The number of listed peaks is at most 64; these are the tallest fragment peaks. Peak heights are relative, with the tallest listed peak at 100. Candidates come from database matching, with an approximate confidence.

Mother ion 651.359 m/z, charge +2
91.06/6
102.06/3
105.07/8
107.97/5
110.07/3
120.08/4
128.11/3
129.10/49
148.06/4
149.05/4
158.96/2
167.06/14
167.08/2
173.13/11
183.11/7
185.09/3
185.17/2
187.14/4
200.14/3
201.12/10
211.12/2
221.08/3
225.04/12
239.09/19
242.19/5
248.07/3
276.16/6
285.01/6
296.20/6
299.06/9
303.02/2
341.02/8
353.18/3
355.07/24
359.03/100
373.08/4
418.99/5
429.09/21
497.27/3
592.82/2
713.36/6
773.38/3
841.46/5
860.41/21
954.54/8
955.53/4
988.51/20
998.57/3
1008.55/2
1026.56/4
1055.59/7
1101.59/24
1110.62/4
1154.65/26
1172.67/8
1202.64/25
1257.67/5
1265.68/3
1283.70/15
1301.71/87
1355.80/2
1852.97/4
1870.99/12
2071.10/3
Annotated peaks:
- 148.06: y1
- 276.16: y2
- 773.38: y6
- 860.41: y7
- 988.51: y8
- 1101.59: y9
- 1202.64: y10
- 201.12: b2
- 955.53: b8
- 1026.56: b9
- 1154.65: b10
- 592.82: y10-H2O++
- 183.11: b2-H2O
- 296.20: b3-H2O
- 1008.55: b9-H2O
- 173.13: a2
- 998.57: a9
- 1301.71: prec
- 102.06: imm E
- 120.08: imm F
ID: VTLKSFEKAKE with a sodium ion in place of a proton (+21.982 Da) (unlocalised)
Reliability: 90%
Not ruled out: nothing close
Measured neutral mass: 1300.703 Da

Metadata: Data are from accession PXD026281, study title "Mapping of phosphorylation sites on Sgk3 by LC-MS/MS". Species: Homo sapiens. The study maps phosphorylation sites on recombinant human Sgk3 kinase purified from two expression hosts, insect Sf9 cells and human HEK 293T cells, to check stimulation loop, turn motif and hydrophobic motif phosphorylation. Each purified protein was digested with GluC and analysed by LC-MS/MS. Sample details: strain: HEK 293T cells (expression host); material: purified recombinant Sgk3 protein; extract: GluC digest. The peptides result from digestion with Glu-C. Instrument for these spectra: Q Exactive. The peak lists were processed by MaxQuant, which moves fragments of known charge to their 1+ m/z.